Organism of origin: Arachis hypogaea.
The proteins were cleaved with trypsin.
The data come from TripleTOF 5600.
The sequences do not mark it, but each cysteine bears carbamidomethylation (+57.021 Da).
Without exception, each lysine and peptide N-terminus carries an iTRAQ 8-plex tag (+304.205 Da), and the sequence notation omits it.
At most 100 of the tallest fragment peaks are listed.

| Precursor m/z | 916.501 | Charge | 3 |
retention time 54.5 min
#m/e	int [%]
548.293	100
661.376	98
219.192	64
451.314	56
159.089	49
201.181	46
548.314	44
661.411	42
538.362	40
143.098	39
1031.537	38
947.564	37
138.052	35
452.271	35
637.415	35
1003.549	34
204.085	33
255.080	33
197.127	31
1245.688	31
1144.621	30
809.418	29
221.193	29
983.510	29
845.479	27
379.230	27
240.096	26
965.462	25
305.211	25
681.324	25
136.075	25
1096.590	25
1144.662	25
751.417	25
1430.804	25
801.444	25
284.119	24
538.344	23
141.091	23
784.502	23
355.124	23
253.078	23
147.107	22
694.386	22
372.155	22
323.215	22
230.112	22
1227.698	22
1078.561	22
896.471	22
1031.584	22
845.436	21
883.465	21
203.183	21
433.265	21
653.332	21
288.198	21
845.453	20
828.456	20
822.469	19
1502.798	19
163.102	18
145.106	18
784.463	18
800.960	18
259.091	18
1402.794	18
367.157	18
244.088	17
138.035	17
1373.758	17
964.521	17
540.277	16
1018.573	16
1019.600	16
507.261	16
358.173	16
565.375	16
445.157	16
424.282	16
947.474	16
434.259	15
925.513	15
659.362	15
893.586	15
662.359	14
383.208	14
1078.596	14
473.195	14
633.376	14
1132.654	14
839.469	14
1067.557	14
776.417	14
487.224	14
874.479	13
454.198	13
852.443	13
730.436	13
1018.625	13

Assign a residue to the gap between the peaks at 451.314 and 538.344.
Gap: 87.030 | Match: serine (S) | Residue mass: 87.032

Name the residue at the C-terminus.
Lysine (K)

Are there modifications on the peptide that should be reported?
No, there is none to report.

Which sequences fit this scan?
QDLPSWLTQQDLAYFVSK (firm, 99%)

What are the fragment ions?
- Imm-Y, 136.075
- Imm-W, 159.089
- whole tag, 305.211
- b1, 433.265
- y1, 451.314
- internal-TQQD, 473.195
- y2, 538.344
- b2, 548.293
- a3, 633.376
- y3, 637.415
- b3, 661.376
- b5, 845.453
- a6, 1003.549
- y6, 1018.573
- b6, 1031.537
- b7, 1144.621
- b8, 1245.688
- y10, 1502.798

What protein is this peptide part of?
soluble epoxide hydrolase (Ahy_B06g080999, A0A444YJW9), residues 528 to 545 (other genes whose proteins hold it: 1).

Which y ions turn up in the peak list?
y1, y2, y3, y6 and y10.